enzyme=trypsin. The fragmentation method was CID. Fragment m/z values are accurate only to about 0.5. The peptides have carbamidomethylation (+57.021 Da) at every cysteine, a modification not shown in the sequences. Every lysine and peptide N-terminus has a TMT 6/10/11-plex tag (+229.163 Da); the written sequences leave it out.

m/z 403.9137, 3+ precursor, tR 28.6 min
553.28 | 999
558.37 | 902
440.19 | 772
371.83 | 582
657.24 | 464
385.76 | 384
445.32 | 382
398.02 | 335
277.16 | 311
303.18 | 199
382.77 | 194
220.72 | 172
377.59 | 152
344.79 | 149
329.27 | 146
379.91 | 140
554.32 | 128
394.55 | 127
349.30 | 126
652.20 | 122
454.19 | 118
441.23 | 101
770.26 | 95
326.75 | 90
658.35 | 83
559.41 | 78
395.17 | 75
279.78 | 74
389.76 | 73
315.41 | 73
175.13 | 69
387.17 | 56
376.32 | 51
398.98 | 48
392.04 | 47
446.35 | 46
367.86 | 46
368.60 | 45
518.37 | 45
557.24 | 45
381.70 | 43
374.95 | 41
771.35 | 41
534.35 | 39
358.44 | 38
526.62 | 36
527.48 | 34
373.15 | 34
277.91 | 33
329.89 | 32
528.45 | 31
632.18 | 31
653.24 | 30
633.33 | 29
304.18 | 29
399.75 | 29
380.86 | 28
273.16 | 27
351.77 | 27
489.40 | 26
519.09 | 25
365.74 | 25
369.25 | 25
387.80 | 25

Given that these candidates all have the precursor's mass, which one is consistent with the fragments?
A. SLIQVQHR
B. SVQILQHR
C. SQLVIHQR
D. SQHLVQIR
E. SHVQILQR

(C)
Matched b and y fragment ions: 5 for A, 9 for B, 15 for C, 5 for D and 9 for E.

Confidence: 99%
Annotated peaks:
m/z 175.13: y1
m/z 220.72: y3++
m/z 277.16: y4++
m/z 303.18: y2
m/z 326.75: y5++
m/z 329.27: b4++
m/z 385.76: b5++
m/z 398.02: p-H2O+++
m/z 440.19: y3
m/z 441.23: y3 isotope
m/z 445.32: b2
m/z 446.35: b2 isotope
m/z 454.19: b6++
m/z 518.37: b7++
m/z 553.28: y4
m/z 554.32: y4 isotope
m/z 558.37: b3
m/z 559.41: b3 isotope
m/z 652.20: y5
m/z 653.24: y5 isotope
m/z 657.24: b4
m/z 658.35: b4 isotope
m/z 770.26: b5
m/z 771.35: b5 isotope